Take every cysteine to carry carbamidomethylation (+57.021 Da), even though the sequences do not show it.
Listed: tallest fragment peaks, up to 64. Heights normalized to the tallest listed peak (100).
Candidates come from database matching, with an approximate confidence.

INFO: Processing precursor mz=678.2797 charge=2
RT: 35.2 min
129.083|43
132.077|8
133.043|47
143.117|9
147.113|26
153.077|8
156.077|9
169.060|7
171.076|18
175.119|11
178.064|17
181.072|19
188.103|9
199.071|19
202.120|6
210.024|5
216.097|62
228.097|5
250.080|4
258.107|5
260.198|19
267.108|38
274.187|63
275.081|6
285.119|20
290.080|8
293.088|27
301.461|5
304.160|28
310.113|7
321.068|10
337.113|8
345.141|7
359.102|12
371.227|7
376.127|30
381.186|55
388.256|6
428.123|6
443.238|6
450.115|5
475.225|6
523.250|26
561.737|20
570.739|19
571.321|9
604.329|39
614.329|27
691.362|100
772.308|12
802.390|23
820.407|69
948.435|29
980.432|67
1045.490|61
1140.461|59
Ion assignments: 147.113 y1 | 260.198 y2 | 388.256 y3 | 604.329 y5 | 691.362 y6 | 820.407 y7 | 980.432 y8 | 1140.461 y9 | 570.739 y9++ | 216.097 b2 | 376.127 b3 | 371.227 y3-NH3 | 802.390 y7-H2O | 561.737 y9-H2O++ | 199.071 b2-NH3 | 359.102 b3-NH3 | 188.103 a2 | 258.107 EQ internal | 275.081 NC internal | 290.080 CE internal | 321.068 CC internal | 345.141 SEQ internal | 133.043 imm(C(cam))
Candidate: TNCCESSEQIK
Confidence: confident
Not ruled out: none
PTMs: only the fixed ones
Formula: C51H86N16O23S2
Matched intensity: 52%
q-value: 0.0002
From protein: Small subunit processome component 20 homolog (UTP20, O75691)
Taxon: Homo sapiens
Residues the ladder does not order: T1-N2, S7-E8

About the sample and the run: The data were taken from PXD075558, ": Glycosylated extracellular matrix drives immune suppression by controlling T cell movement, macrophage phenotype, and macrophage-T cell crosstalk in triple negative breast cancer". Taxonomy: Homo sapiens. The enzyme used for digestion was trypsin. Instrument | Q Exactive.